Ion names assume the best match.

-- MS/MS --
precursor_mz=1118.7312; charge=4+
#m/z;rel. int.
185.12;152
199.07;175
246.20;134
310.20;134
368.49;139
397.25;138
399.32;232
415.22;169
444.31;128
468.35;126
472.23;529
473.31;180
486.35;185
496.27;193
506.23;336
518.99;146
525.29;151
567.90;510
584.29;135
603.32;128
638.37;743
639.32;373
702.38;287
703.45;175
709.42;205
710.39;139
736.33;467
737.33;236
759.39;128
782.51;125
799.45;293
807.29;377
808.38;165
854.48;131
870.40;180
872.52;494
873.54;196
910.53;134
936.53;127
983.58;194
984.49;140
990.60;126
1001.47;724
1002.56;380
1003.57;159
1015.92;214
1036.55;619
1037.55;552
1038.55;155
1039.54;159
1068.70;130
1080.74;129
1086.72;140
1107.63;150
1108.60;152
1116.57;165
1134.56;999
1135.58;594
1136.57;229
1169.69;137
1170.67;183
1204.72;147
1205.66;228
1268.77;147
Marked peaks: none made
Matches: no confident match
Observed mass: 4470.896 Da

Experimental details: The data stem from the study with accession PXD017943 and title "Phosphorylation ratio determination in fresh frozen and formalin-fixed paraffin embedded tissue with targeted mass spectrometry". The sample originates from Homo sapiens. The measurements were made on Orbitrap Fusion Lumos. Fragments were measured at unit resolution, so match them within 0.5 m/z.